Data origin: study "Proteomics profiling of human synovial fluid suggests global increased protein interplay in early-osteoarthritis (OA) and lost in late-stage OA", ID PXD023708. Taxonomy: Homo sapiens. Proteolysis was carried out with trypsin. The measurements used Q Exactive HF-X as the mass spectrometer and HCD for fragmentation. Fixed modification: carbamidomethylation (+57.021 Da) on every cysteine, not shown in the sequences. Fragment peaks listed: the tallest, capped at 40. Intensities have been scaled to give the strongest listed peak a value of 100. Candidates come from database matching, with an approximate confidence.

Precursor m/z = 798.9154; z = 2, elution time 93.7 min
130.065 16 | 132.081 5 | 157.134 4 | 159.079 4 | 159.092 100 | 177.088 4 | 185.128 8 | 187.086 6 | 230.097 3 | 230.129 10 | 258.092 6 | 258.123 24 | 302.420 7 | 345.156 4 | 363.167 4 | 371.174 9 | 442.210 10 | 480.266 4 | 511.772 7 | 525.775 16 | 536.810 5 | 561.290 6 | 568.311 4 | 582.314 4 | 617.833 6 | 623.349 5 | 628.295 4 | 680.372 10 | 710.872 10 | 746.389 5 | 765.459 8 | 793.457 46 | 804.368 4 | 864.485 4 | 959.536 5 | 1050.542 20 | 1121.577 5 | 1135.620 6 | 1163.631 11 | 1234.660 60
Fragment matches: [(177.09, "y_2 +AS"), (363.17, "y_3 +W"), (804.37, "y_7"), (185.13, "b_2 +LA"), (623.35, "b_6"), (680.37, "b_7 +G"), (793.46, "b_8 +L"), (1050.54, "b_10 +PC"), (525.78, "b_10++"), (1163.63, "b_11 +L"), (582.31, "b_11++"), (1234.66, "b_12 +A"), (617.83, "b_12++"), (710.87, "b_13++ +W"), (746.39, "b_14++ +A"), (159.08, "y_2-H2O"), (345.16, "y_3-H2O"), (157.13, "a_2"), (765.46, "a_8"), (1135.62, "a_11"), (230.10, "internal PC-CO"), (230.13, "internal AW-CO"), (258.09, "internal PC"), (258.12, "internal AW"), (371.17, "internal LPC"), (442.21, "internal PCLA"), (159.09, "immonium W")]
Peptide call: LAVTTHGLPCLAWAS [0.99]
Formula: C72H113N19O20S; Calculated monoisotopic mass: 1595.8130 Da; Mass error: +2.0 ppm; Explained intensity: 84%; Cleavages seen: 9 of 14; Organism: Homo sapiens; Precursor neutral mass: 1595.816 Da; Peptide ends: one end was not made by the enzyme; Residues whose order the peaks leave open: L1-A2, V3-H6, P9-C10